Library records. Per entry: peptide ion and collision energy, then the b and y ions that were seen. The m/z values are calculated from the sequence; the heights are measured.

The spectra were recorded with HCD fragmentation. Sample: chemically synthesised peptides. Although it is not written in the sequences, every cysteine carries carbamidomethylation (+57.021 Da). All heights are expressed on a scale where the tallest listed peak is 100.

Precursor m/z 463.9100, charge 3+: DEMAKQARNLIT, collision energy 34
(120.07, 100%) [y1+]
(233.15, 3%) [y2+]
(245.08, 57%) [b2+]
(376.12, 21%) [b3+]
(447.15, 7%) [b4+]
(465.73, 12%) [b8++]
(472.29, 2%) [y8++]
(522.75, 67%) [b9++]
(573.33, 4%) [y10++]
(579.29, 47%) [b10++]
(635.83, 5%) [b11++]
(815.47, 2%) [y7+]
(1044.49, 3%) [b9+]
(1157.57, 2%) [b10+]

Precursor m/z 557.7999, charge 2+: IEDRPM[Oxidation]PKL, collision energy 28
(132.10, 6%) [y1+]
(243.13, 26%) [b2+]
(260.20, 4%) [y2+]
(357.25, 32%) [y3+]
(358.16, 6%) [b3+]
(379.22, 13%) [y6++]
(379.68, 16%) [b6++]
(436.74, 49%) [y7++]
(492.25, 71%) [b8++]
(501.26, 88%) [y8++]
(514.26, 16%) [b4+]
(601.34, 10%) [y5+]
(757.44, 12%) [y6+]
(758.35, 100%) [b6+]
(872.47, 26%) [y7+]
(983.50, 5%) [b8+]
(1001.51, 17%) [y8+]

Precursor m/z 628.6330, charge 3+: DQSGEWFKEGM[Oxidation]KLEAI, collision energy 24
(132.10, 8%) [y1+]
(203.14, 5%) [y2+]
(244.09, 39%) [b2+]
(331.12, 6%) [b3+]
(332.18, 1%) [y3+]
(388.15, 1%) [b4+]
(445.27, 1%) [y4+]
(453.73, 1%) [y8++]
(517.19, 1%) [b5+]
(517.78, 4%) [y9++]
(554.24, 1%) [b9++]
(573.36, 1%) [y5+]
(591.32, 8%) [y10++]
(684.36, 12%) [y11++]
(703.27, 1%) [b6+]
(748.88, 3%) [y12++]
(776.86, 1%) [b13++]
(777.39, 27%) [y13++]
(820.90, 100%) [y14++]
(841.38, 4%) [b14++]
(876.90, 7%) [b15++]
(906.46, 2%) [y8+]
(1034.56, 1%) [y9+]
(1181.62, 1%) [y10+]

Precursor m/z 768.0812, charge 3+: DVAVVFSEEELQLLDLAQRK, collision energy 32
(147.11, 1%) [y1+]
(215.10, 65%) [b2+]
(286.14, 100%) [b3+]
(303.21, 5%) [y2+]
(385.21, 38%) [b4+]
(431.27, 7%) [y3+]
(478.80, 1%) [y8++]
(484.28, 6%) [b5+]
(502.31, 11%) [y4+]
(542.83, 1%) [y9++]
(599.37, 3%) [y10++]
(615.39, 22%) [y5+]
(663.89, 4%) [y11++]
(728.41, 9%) [y12++]
(730.42, 21%) [y6+]
(792.93, 7%) [y13++]
(836.45, 32%) [y14++]
(843.50, 22%) [y7+]
(909.98, 55%) [y15++]
(956.59, 22%) [y8+]
(959.52, 57%) [y16++]
(976.46, 3%) [b9+]
(1009.05, 15%) [y17++]
(1044.57, 15%) [y18++]
(1084.65, 20%) [y9+]
(1197.73, 11%) [y10+]
(1326.77, 7%) [y11+]
(1455.82, 5%) [y12+]
(1584.86, 2%) [y13+]
(1671.89, 3%) [y14+]
(1818.96, 1%) [y15+]

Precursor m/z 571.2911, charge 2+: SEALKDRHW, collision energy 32
(205.10, 13%) [y1+]
(217.08, 86%) [b2+]
(288.12, 97%) [b3+]
(342.16, 17%) [y2+]
(371.19, 13%) [y5++]
(400.72, 3%) [b7++]
(401.20, 7%) [b4+]
(427.74, 27%) [y6++]
(463.25, 74%) [y7++]
(469.25, 35%) [b8++]
(498.26, 30%) [y3+]
(527.78, 12%) [y8++]
(529.30, 1%) [b5+]
(613.28, 64%) [y4+]
(644.33, 10%) [b6+]
(741.38, 100%) [y5+]
(800.43, 18%) [b7+]
(854.46, 43%) [y6+]
(925.50, 52%) [y7+]
(937.48, 15%) [b8+]

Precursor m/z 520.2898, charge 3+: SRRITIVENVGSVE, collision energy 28
(148.06, 54%) [y1+]
(247.13, 17%) [y2+]
(334.16, 1%) [y3+]
(391.18, 1%) [y4+]
(478.29, 4%) [b8++]
(490.25, 1%) [y5+]
(535.31, 38%) [b9++]
(584.84, 15%) [b10++]
(613.35, 33%) [b11++]
(656.87, 100%) [b12++]
(706.40, 58%) [b13++]

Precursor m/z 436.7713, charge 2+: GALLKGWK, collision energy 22
(129.07, 13%) [b2+]
(147.11, 22%) [y1+]
(242.15, 57%) [b3+]
(316.20, 2%) [y5++]
(333.19, 3%) [y2+]
(355.23, 21%) [b4+]
(372.74, 100%) [y6++]
(390.21, 41%) [y3+]
(408.26, 19%) [y7++]
(518.31, 56%) [y4+]
(540.35, 4%) [b6+]
(631.39, 83%) [y5+]
(726.43, 27%) [b7+]
(744.48, 45%) [y6+]

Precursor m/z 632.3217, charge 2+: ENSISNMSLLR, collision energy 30
(175.12, 14%) [y1+]
(244.09, 8%) [b2+]
(288.20, 6%) [y2+]
(331.12, 10%) [b3+]
(401.29, 6%) [y3+]
(488.32, 18%) [y4+]
(619.36, 18%) [y5+]
(733.40, 28%) [y6+]
(820.43, 100%) [y7+]
(933.52, 19%) [y8+]
(1020.55, 27%) [y9+]

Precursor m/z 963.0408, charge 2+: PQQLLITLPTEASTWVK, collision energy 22
(147.11, 5%) [y1+]
(226.12, 12%) [b2+]
(246.18, 3%) [y2+]
(354.18, 21%) [b3+]
(467.26, 30%) [b4+]
(580.35, 44%) [b5+]
(691.38, 4%) [y6+]
(693.43, 48%) [b6+]
(794.48, 24%) [b7+]
(850.49, 5%) [y15++]
(907.56, 35%) [b8+]
(1018.52, 100%) [y9+]
(1131.60, 30%) [y10+]
(1232.65, 79%) [y11+]
(1345.74, 47%) [y12+]
(1458.82, 27%) [y13+]
(1571.90, 12%) [y14+]
(1699.96, 14%) [y15+]